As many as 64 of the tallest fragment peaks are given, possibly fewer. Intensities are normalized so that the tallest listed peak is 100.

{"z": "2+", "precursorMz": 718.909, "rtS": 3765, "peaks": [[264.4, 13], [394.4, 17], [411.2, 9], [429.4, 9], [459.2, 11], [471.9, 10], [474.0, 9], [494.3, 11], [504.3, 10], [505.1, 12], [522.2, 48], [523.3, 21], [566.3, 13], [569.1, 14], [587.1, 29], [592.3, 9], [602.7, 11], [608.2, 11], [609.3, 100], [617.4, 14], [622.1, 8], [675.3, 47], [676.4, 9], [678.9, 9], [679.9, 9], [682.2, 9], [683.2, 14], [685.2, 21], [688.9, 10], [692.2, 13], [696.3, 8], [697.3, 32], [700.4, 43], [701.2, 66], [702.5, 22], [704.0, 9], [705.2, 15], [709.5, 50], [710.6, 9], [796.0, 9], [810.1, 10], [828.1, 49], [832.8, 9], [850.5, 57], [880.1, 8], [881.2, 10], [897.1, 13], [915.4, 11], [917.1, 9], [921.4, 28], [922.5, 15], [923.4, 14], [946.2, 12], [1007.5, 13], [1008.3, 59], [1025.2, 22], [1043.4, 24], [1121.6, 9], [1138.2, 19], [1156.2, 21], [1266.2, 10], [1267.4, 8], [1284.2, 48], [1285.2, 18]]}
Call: IDSLSAQLSQLQK[+6.0201] (near certain)
Chemical formula: C55[13C]6H107N17O22
Share of listed intensity explained: 43%
Backbone bonds with an ion: 7 of 12
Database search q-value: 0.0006
Protein: Prelamin-A/C (Lmna, P48678)
Residues the ladder does not order: I1-S3, Q7-L8, L11-K13
Ions assigned:
411.2 → b(4)-H2O
505.1 → y(4)-NH3 or y(9)²⁺
522.2 → y(4)
523.3 → y(4) iso1
569.1 → b(6)-H2O
587.1 → b(6)
609.3 → y(5)
709.5 → precursor-H2O²⁺
828.1 → b(8)
850.5 → y(7)
915.4 → b(9)
921.4 → y(8)
922.5 → y(8) iso1
1008.3 → y(9)
1025.2 → b(10)-H2O
1043.4 → b(10)
1121.6 → y(10)

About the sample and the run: The sample comes from Mus musculus. Experimental condition: strain: TtT/GF; material: cultured cells; silac mix: vehicle (light) and SB431542 TGFβ receptor I inhibitor (heavy); fraction: fraction 9. Enzyme: trypsin. Measurements were performed with LTQ Orbitrap as the instrument. Low-resolution MS/MS; allow 0.5 m/z on fragment masses.